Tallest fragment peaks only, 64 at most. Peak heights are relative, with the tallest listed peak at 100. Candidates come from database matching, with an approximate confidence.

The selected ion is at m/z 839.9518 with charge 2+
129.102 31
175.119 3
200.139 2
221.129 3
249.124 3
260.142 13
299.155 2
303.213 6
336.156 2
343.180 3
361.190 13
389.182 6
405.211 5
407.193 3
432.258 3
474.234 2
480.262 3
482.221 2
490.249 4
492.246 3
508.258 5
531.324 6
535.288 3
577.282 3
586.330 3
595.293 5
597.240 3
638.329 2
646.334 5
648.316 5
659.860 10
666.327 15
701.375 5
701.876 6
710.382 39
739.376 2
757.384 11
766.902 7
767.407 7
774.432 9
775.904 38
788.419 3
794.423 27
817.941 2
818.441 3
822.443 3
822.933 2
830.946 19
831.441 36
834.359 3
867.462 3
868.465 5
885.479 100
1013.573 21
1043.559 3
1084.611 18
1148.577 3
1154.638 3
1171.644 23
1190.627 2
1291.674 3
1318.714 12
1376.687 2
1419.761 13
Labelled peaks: 303.213 (y(2)+ +RK); 432.258 (y(3)+ +E); 531.324 (y(4)+ +V); 788.419 (y(6)+ +QE); 885.479 (y(7)+ +P); 1013.573 (y(8)+ +K); 1084.611 (y(9)+ +A); 1171.644 (y(10)+ +S); 586.330 (y(10)++); 1318.714 (y(11)+ +F); 659.860 (y(11)++); 1419.761 (y(12)+ +T); 710.382 (y(12)++); 774.432 (y(13)++ +K); 260.142 (b(2)+ +MK); 361.190 (b(3)+ +T); 508.258 (b(4)+ +F); 595.293 (b(5)+ +S); 666.327 (b(6)+ +A); 794.423 (b(7)+ +K); 1148.577 (b(10)+ +PQE); 1376.687 (b(12)+ +VE); 766.902 (b(13)++ +R); 129.102 (y(1)-H2O+); 867.462 (y(7)-H2O+); 701.375 (y(12)-H2O++); 701.876 (y(12)-NH3++); 343.180 (b(3)-H2O+); 490.249 (b(4)-H2O+); 577.282 (b(5)-H2O+); 648.316 (b(6)-H2O+); 480.262 (a(4)+); 638.329 (a(6)+); 830.946 (p-H2O++); 831.441 (p-NH3++); 200.139 (AK internal); 221.129 (TF-CO internal); 249.124 (TF internal); 336.156 (TFS internal); 407.193 (TFSA internal); 739.376 (PQEVER internal); 767.407 (b(13)++ iso1)
Sequence: MKTFSAKPQEVERK
Confidence: 99%
Calculated mass: 1677.8872 Da
Intensity explained: 81%
Bonds covered: 12 of 13
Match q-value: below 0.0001
Protein's organism: Akkermansia muciniphila
Residues the ladder does not order: Q9-E10

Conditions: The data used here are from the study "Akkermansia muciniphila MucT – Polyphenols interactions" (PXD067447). The sample was prepared from Akkermansia muciniphila ATCC BAA-835. Digestion was done with trypsin. Mass spectrometer: Orbitrap Exploris 480. Fragmentation method: HCD.